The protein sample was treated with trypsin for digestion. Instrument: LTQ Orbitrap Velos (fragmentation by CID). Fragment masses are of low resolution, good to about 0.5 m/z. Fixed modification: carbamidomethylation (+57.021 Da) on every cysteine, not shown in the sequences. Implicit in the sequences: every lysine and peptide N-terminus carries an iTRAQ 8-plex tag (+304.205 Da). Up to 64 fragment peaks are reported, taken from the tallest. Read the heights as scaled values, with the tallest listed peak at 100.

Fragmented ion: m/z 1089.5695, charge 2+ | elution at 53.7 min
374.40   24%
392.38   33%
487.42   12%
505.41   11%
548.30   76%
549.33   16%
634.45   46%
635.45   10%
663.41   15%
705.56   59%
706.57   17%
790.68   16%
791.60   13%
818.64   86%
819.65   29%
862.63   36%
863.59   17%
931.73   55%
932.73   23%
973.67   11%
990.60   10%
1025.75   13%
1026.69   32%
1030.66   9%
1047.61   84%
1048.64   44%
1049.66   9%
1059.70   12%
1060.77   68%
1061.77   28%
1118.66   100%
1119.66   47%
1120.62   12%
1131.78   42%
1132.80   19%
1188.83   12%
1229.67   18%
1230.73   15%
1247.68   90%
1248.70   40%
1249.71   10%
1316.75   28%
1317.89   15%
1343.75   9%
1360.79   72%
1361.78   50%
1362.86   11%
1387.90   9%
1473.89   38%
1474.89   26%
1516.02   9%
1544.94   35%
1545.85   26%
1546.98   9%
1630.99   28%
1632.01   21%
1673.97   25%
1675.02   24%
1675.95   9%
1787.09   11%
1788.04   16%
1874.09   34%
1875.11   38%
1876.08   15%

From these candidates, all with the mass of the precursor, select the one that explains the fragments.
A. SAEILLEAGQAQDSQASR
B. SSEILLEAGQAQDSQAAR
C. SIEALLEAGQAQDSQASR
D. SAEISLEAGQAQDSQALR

Which one? C, SIEALLEAGQAQDSQASR. b and y ions matched in the spectrum: 22 for A, 3 for B, 26 for C and 6 for D.

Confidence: 0.99
Fragment ions: 392.38 -> b1, 487.42 -> b2-H2O, 505.41 -> b2, 548.30 -> y5, 549.33 -> y5 isotope, 634.45 -> b3, 635.45 -> b3 isotope, 663.41 -> y6, 705.56 -> b4, 706.57 -> b4 isotope, 790.68 -> a5, 818.64 -> b5, 819.65 -> b5 isotope, 862.63 -> y8, 863.59 -> y8 isotope, 931.73 -> b6, 932.73 -> b6 isotope, 990.60 -> y9, 1030.66 -> y10-NH3, 1047.61 -> y10, 1048.64 -> y10 isotope, 1060.77 -> b7, 1061.77 -> b7 isotope, 1118.66 -> y11, 1119.66 -> y11 isotope, 1131.78 -> b8, 1132.80 -> b8 isotope, 1188.83 -> b9, 1229.67 -> y12-H2O, 1230.73 -> y12-H2O isotope, 1247.68 -> y12, 1248.70 -> y12 isotope, 1316.75 -> b10, 1317.89 -> b10 isotope, 1343.75 -> y13-NH3, 1360.79 -> y13, 1361.78 -> y13 isotope, 1387.90 -> b11, 1473.89 -> y14, 1474.89 -> y14 isotope, 1516.02 -> b12, 1544.94 -> y15, 1545.85 -> y15 isotope, 1630.99 -> b13, 1632.01 -> b13 isotope, 1673.97 -> y16, 1675.02 -> y16 isotope, 1787.09 -> y17